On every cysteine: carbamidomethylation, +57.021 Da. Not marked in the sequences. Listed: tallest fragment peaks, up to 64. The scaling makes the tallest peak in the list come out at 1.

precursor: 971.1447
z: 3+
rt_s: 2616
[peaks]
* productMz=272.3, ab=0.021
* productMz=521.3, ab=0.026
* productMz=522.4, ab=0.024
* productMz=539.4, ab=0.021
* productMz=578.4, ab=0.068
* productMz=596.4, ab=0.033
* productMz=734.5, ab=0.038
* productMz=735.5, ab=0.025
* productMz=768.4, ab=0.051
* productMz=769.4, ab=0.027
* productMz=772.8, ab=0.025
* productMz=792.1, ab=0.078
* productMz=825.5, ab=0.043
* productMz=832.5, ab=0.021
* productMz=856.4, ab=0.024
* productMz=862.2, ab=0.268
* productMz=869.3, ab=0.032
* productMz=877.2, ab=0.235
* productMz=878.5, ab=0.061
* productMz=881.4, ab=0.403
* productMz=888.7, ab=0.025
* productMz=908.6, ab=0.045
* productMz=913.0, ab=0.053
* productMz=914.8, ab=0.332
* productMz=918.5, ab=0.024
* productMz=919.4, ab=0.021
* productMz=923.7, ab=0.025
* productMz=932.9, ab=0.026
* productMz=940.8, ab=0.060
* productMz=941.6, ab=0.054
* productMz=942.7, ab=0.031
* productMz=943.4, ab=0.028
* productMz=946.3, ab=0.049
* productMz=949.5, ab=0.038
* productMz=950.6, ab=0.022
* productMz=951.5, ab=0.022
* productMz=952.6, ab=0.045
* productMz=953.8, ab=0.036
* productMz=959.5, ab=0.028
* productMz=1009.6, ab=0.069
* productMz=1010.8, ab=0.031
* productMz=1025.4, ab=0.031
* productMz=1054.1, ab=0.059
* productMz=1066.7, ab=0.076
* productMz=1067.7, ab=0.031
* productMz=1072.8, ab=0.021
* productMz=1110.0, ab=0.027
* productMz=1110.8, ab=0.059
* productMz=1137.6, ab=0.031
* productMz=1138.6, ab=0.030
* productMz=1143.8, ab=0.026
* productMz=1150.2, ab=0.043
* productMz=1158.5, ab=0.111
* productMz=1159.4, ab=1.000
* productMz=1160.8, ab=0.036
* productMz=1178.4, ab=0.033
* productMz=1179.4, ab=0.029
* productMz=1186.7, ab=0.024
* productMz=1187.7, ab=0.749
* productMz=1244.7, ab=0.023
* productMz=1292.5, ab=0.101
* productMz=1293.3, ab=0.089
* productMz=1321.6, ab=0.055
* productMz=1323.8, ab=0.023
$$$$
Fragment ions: none
Candidate sequences: no reliable match

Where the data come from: The sample material stems from Mus musculus. Sample details: strain: C57BL/6J; material: soleus muscle; treatment: hindlimb unloading. Cleavage enzyme: trypsin. Tandem mass spectra were obtained on LTQ Orbitrap Elite. The fragment scans are low resolution (about ±0.5 m/z).